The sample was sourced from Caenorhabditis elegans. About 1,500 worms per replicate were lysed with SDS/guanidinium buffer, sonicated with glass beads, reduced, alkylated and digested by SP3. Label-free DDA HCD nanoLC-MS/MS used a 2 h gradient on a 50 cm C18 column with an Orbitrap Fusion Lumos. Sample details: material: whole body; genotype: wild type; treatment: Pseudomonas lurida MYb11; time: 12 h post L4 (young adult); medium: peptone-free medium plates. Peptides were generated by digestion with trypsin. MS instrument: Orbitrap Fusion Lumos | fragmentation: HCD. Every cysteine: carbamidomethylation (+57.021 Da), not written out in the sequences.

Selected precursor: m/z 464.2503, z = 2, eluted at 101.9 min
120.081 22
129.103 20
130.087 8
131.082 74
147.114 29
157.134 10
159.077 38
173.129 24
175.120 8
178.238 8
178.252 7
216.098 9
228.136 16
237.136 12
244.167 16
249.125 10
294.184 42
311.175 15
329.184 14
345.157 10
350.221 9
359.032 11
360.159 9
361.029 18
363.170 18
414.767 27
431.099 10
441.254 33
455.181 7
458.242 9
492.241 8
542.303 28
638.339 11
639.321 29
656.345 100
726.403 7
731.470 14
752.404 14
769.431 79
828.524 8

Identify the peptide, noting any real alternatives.
1. SAINTFFK 0.99

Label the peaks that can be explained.
| m/z | ion |
|---|---|
| 120.081 | imm F |
| 129.103 | y1-H2O |
| 130.087 | y1-NH3 |
| 131.082 | a2 |
| 147.114 | y1 |
| 159.077 | b2 |
| 216.098 | internal NT |
| 228.136 | internal IN |
| 244.167 | a3 |
| 249.125 | internal TF |
| 294.184 | y2 |
| 311.175 | internal INT-H2O |
| 329.184 | internal INT |
| 345.157 | internal NTF-H2O |
| 363.170 | internal NTF |
| 441.254 | y3 |
| 542.303 | y4 |
| 638.339 | y5-H2O |
| 639.321 | y5-NH3 |
| 656.345 | y5 |
| 752.404 | y6-NH3 |
| 769.431 | y6 |

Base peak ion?
The ion observed at m/z 656.345 is y5. It represents the last 5 residues (NTFFK), charge 1+.

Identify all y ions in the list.
y1, y2, y3, y4, y5 and y6.

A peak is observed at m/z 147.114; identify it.
For m/z 147.114, the assignment is y1: the last residue (K), charge 1+.

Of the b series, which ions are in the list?
b2.